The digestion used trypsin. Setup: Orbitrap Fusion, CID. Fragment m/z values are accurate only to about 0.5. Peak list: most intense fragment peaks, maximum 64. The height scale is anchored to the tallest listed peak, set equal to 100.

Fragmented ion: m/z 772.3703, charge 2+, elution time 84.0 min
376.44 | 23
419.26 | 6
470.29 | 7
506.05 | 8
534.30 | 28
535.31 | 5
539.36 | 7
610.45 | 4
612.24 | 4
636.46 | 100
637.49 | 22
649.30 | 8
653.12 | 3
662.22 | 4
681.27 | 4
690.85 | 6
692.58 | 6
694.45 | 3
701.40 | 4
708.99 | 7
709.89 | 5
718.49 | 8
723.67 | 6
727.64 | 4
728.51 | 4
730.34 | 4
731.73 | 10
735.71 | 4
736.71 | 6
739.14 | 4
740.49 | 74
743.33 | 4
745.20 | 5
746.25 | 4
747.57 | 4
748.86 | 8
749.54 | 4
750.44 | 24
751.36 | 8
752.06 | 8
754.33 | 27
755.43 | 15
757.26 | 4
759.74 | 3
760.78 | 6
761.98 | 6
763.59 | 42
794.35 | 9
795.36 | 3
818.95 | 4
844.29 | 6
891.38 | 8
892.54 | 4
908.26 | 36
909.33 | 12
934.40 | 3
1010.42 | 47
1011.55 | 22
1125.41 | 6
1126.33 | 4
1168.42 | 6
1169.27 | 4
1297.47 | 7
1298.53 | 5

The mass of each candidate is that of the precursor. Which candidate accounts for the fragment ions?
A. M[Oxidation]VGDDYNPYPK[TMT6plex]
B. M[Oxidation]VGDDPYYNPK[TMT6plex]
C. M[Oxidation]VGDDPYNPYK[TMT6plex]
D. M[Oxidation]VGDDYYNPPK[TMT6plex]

Answer: C
Number of matched b and y ions: 11 for A, 11 for B, 14 for C and 9 for D.

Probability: 0.99
Assigned peaks:
376.44  y1
419.26  b4
534.30  b5
535.31  b5 iso1
539.36  y2
636.46  y3
637.49  y3 iso1
750.44  y4
751.36  y4 iso1
763.59  prec-H2O^2
794.35  b7
795.36  b7 iso1
891.38  b8-NH3
892.54  b8-NH3 iso1
908.26  b8
909.33  b8 iso1
1010.42  y6
1011.55  y6 iso1
1168.42  b10
1169.27  b10 iso1